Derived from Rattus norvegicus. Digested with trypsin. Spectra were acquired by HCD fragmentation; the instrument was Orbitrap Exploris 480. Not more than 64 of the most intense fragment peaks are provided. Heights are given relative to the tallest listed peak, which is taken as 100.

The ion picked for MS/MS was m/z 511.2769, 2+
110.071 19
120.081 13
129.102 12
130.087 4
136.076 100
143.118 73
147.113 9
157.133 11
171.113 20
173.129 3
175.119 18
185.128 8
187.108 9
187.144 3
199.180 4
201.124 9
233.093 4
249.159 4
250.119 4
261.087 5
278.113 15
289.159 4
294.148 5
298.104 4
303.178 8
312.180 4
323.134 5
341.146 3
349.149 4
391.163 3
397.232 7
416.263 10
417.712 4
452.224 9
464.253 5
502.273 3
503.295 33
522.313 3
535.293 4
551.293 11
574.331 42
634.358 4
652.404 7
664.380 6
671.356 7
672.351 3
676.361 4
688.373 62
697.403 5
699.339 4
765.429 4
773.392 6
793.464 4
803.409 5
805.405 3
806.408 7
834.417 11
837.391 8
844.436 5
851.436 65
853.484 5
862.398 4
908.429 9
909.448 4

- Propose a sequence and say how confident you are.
  GIYNASLQR
How sure: 0.99

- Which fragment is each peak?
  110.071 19 ?
120.081 13 ?
129.102 12 ?
130.087 4 ?
136.076 100 Y immonium
143.118 73 a2+
147.113 9 ?
157.133 11 ?
171.113 20 b2+
173.129 3 SL-CO internal
175.119 18 y1+
185.128 8 ?
187.108 9 ?
187.144 3 ?
199.180 4 ?
201.124 9 SL internal
233.093 4 ?
249.159 4 ?
250.119 4 YN-CO internal
261.087 5 ?
278.113 15 YN internal
289.159 4 ?
294.148 5 ?
298.104 4 ?
303.178 8 y2+
312.180 4 ?
323.134 5 ?
341.146 3 ?
349.149 4 YNA internal
391.163 3 ?
397.232 7 ?
416.263 10 y3+
417.712 4 y7-NH3++
452.224 9 ?
464.253 5 ?
502.273 3 parent-H2O++
503.295 33 y4+
522.313 3 ?
535.293 4 ?
551.293 11 ?
574.331 42 y5+
634.358 4 ?
652.404 7 ?
664.380 6 ?
671.356 7 ?
672.351 3 ?
676.361 4 ?
688.373 62 y6+
697.403 5 ?
699.339 4 ?
765.429 4 ?
773.392 6 ?
793.464 4 ?
803.409 5 ?
805.405 3 ?
806.408 7 ?
834.417 11 y7-NH3+
837.391 8 ?
844.436 5 ?
851.436 65 y7+
853.484 5 ?
862.398 4 ?
908.429 9 ?
909.448 4 ?

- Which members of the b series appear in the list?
  b2.

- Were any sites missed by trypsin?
  None.

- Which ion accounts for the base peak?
  The peak at m/z 136.076 is assigned to Y immonium, which represents the immonium ion of tyrosine.

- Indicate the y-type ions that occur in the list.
  y1, y2, y3, y4, y5, y6 and y7.